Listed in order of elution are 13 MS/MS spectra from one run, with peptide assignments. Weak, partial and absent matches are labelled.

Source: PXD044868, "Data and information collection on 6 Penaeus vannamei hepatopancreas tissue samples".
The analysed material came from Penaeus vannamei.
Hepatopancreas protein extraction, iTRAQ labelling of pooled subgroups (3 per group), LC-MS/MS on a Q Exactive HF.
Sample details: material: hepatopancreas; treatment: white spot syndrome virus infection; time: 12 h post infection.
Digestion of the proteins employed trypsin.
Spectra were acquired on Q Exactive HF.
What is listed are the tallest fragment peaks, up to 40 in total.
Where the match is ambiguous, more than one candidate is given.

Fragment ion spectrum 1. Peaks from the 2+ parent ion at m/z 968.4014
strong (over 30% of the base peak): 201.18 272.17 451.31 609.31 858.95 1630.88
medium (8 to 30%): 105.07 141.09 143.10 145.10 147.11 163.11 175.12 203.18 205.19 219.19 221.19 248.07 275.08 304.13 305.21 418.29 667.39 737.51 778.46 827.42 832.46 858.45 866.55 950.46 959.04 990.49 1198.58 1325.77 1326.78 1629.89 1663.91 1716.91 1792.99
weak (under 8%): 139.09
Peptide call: SC[+57.0215]FNC[+57.0215]NYYC[+57.0215]SEK[+304.2054], 0.90
Precursor error: -1.1 ppm; Explained intensity: 15%; Cleavages seen: 5 of 11
Fragment ions: 248.07 -> b2; 305.21 -> intact tag; 451.31 -> y1; 667.39 -> y3; 827.42 -> y4; 990.49 -> y5

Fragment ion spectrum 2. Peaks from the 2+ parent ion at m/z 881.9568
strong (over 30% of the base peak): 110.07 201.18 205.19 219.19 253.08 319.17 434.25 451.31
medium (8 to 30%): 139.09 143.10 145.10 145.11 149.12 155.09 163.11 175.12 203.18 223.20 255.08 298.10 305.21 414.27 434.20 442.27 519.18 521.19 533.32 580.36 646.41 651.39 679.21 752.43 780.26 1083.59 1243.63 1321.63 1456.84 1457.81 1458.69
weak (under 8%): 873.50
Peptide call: [+304.2054]-HGAFEAEVLAN[+0.9840]SGR, 0.55; other, 0.45
Fragment ions: 110.07 -> Imm-H; 175.12 -> y1; 319.17 -> y3; 414.27 -> a1; 434.20 -> y4; 442.27 -> b1; 1321.63 -> y13

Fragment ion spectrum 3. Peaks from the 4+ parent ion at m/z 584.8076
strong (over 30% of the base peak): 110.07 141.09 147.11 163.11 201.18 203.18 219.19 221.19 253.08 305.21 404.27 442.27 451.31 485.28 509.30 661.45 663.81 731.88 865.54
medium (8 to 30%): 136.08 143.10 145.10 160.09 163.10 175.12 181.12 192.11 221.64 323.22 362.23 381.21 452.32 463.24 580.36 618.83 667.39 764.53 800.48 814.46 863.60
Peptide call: [+304.2054]-RDFSDASQDPVFSEK[+304.2054], 0.90
Precursor error: +4.6 ppm; Explained intensity: 20%; Cleavages seen: 6 of 14
Fragment ions: 451.31 -> y1; 463.24 -> b5²⁺; 580.36 -> y2; 663.81 -> b9²⁺; 667.39 -> y3; 814.46 -> y4

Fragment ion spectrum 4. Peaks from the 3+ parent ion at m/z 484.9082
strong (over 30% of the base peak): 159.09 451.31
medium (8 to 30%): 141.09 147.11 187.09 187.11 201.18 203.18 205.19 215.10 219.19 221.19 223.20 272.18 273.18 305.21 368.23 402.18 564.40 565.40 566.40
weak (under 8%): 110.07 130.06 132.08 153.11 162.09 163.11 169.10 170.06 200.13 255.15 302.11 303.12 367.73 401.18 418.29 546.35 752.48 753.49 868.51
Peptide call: unassigned

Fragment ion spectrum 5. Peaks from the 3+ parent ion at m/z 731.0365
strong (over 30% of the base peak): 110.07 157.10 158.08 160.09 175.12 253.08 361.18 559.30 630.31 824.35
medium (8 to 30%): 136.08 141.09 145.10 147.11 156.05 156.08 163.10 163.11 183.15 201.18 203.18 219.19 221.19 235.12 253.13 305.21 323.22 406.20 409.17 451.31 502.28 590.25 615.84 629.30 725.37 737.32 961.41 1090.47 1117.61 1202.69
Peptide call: [+304.2054]-RWVQENIHSFGGDADR, 0.99
Precursor error: +0.2 ppm; Explained intensity: 41%; Cleavages seen: 8 of 15
Fragment ions: 110.07 -> Imm-H; 175.12 -> y1; 361.18 -> y3; 502.28 -> b5²⁺; 559.30 -> b6²⁺; 590.25 -> y6; 615.84 -> b7²⁺; 737.32 -> y7; 824.35 -> y8; 961.41 -> y9; 1117.61 -> b6

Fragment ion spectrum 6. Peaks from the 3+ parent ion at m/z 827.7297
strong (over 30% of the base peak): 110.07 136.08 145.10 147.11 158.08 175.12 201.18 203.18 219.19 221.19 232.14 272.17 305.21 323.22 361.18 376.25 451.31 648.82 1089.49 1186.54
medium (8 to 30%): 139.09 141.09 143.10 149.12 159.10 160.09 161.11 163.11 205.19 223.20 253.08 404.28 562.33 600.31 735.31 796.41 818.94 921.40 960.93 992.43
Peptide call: [+304.2054]-AWPHRDNNGIEYTFDEGR, 0.80; other, 0.20
Fragment ions: 110.07 -> Imm-H; 136.08 -> Imm-Y; 175.12 -> y1; 232.14 -> y2; 361.18 -> y3; 376.25 -> b1; 562.33 -> b2; 1186.54 -> y10

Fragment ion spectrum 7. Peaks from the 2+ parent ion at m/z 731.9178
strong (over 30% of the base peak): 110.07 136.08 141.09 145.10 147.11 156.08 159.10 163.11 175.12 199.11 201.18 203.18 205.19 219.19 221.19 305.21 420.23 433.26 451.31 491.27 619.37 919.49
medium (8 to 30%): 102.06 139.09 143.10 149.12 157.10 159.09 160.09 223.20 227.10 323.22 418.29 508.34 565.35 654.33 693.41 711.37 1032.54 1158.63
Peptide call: [+304.2054]-QMFIMGK[+304.2054], 0.40; [+304.2054]-LSGGQAATGVAAR, 0.20; other, 0.40
The evidence is split between these peptides.
Fragment ions for the first candidate: 433.26 -> b1; 451.31 -> y1; 508.34 -> y2; 711.37 -> b3

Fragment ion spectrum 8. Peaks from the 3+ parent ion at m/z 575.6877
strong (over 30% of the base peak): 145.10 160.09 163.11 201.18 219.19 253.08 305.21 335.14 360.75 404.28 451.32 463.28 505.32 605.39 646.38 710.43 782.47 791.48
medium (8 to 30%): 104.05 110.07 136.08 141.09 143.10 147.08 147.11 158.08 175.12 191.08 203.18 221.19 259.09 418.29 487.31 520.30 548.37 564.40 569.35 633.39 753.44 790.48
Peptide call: [+304.2054]-TNILEELRK[+304.2054] as its M+1 isotope, 0.55; other, 0.45
Fragment ions: 360.75 -> y3²⁺; 451.32 -> y1; 520.30 -> b2; 569.35 -> p-H2O³⁺; 605.39 -> a3; 633.39 -> b3

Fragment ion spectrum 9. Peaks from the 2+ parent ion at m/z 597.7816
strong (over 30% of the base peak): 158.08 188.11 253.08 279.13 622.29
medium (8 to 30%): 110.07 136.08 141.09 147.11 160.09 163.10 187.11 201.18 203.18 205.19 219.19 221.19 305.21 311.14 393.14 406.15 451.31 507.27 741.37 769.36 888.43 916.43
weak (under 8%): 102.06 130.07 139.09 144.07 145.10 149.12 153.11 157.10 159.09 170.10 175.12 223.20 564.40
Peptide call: [+304.2054]-SDDFFPY, 0.95
Precursor error: -5.1 ppm; Explained intensity: 29%; Cleavages seen: 4 of 6
Fragment ions: 136.08 -> Imm-Y; 279.13 -> y2; 305.21 -> intact tag; 507.27 -> b2; 622.29 -> b3; 741.37 -> a4; 769.36 -> b4; 888.43 -> a5; 916.43 -> b5

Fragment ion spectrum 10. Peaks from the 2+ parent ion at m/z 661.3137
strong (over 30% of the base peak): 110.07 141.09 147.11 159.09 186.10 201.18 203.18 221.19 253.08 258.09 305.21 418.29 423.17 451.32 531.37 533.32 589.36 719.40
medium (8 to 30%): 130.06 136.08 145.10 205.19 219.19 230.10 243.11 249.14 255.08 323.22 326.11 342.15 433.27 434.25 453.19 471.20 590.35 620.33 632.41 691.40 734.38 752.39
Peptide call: [+304.2054]-C[+57.0215]SLSFPC[+57.0215]F, 0.45; other, 0.55
Fragment ions: 326.11 -> y2; 423.17 -> y3; 734.38 -> b4-H2O; 752.39 -> b4

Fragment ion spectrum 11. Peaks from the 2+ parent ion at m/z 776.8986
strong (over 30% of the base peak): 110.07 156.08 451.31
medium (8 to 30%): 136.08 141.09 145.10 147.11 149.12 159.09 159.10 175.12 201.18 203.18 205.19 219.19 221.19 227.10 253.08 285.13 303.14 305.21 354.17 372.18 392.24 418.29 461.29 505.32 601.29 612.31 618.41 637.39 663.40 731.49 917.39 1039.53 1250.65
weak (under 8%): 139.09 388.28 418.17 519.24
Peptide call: [+304.2054]-SLIISAMDDFH, 0.99
Precursor error: -5.4 ppm; Explained intensity: 40%; Cleavages seen: 7 of 10
Fragment ions: 110.07 -> Imm-H; 156.08 -> y1; 285.13 -> y2-H2O; 303.14 -> y2; 392.24 -> b1; 418.17 -> y3; 505.32 -> b2; 618.41 -> b3; 731.49 -> b4; 917.39 -> y8-H2O; 1250.65 -> b9

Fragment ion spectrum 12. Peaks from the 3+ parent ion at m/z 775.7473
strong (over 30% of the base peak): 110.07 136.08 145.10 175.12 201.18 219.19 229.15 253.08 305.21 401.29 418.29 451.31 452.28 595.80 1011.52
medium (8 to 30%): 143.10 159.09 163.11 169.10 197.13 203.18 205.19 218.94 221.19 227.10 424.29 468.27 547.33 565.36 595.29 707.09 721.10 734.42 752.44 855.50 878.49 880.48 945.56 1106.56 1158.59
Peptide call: [+304.2054]-LPVQFVDDPELAYVMQR as its M+1 isotope, 0.40; [+304.2054]-HNENEHYVK[+304.2054]MFLR, 0.05; other, 0.55
The evidence is split between these peptides.
Fragment ions for the first candidate: 136.08 -> Imm-Y; 175.12 -> y1; 418.29 -> b1; 880.48 -> y7; 1106.56 -> y9

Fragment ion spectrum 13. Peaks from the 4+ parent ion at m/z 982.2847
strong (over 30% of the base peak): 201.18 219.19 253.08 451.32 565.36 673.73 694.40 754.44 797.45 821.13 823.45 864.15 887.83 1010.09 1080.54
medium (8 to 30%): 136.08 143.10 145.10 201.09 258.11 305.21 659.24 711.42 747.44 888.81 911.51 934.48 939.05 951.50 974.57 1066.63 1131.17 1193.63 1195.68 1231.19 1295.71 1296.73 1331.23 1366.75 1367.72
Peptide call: [+304.2054]-RLELEK[+304.2054]EELQAALEEAEAALEQEENK[+304.2054] as its M+1 isotope, 0.50; [+304.2054]-RLEIEK[+304.2054]EELQAALEEAEAALEQEENK[+304.2054] as its M+1 isotope, 0.50
Leucine and isoleucine cannot be told apart here.
Fragment ions for the first candidate: 201.09 -> int(EA); 258.11 -> int(EQ); 305.21 -> intact tag; 451.32 -> y1; 565.36 -> y2; 673.73 -> b12³⁺; 694.40 -> y3; 711.42 -> b13³⁺; 754.44 -> b14³⁺; 797.45 -> b15³⁺; 821.13 -> b16³⁺; 823.45 -> y4; 864.15 -> b17³⁺; 887.83 -> b18³⁺; 911.51 -> b19³⁺; 934.48 -> y5-NH3; 939.05 -> b10²⁺; 951.50 -> y5; 974.57 -> b11²⁺; 1010.09 -> b12²⁺; 1066.63 -> b13²⁺; 1080.54 -> y6; 1131.17 -> b14²⁺; 1193.63 -> y7; 1195.68 -> b15²⁺; 1231.19 -> b16²⁺; 1295.71 -> b17²⁺; 1331.23 -> b18²⁺; 1366.75 -> b19²⁺